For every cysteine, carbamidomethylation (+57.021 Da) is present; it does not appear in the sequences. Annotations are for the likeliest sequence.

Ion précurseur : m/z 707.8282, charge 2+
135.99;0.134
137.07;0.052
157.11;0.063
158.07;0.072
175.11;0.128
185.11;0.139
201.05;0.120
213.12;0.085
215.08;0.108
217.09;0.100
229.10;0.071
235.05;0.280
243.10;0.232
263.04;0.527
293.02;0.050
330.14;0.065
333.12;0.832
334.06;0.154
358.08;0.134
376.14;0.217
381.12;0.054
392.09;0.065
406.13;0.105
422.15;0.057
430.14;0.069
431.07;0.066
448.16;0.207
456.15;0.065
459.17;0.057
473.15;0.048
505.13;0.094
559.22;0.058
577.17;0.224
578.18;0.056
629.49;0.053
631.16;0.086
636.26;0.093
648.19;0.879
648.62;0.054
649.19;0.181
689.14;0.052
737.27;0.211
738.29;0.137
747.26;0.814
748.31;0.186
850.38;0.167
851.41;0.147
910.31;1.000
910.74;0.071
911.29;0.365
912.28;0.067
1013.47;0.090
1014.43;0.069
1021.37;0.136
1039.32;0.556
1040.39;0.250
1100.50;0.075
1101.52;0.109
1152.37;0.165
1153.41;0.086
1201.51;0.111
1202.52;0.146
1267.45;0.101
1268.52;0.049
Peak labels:
135.99  Imm-Y
157.11  y1-H2O
158.07  y1-NH3
175.11  y1
235.05  a2
263.04  b2
333.12  y3
358.08  b3-H2O
376.14  b3
430.14  y4-H2O
448.16  y4
456.15  y8^2+
505.13  b4
559.22  y5-H2O
577.17  y5
578.18  y5 isotope
631.16  y6-NH3
648.19  y6
747.26  y7
748.31  y7 isotope
910.31  y8
1021.37  y9-H2O
1039.32  y9
1040.39  y9 isotope
1152.37  y10
1153.41  y10 isotope
1267.45  y11
1268.52  y11 isotope
Likeliest peptide: FDLEYVAEDGTR
Confidence: secure, 99%
Elemental formula: C62H91N15O23 | Theoretical neutral mass: 1413.6412 Da | Matched intensity: 66% | Precursor neutral mass: 1413.642 Da | Order taken from the database: G10-T11

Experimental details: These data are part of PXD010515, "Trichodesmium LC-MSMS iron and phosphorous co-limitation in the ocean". Organism(s): Trichodesmium erythraeum IMS101. Sample conditions: strain: IMS101. The digest was prepared with trypsin. Instrument = Orbitrap Fusion. Fragment tolerance: 0.5 m/z.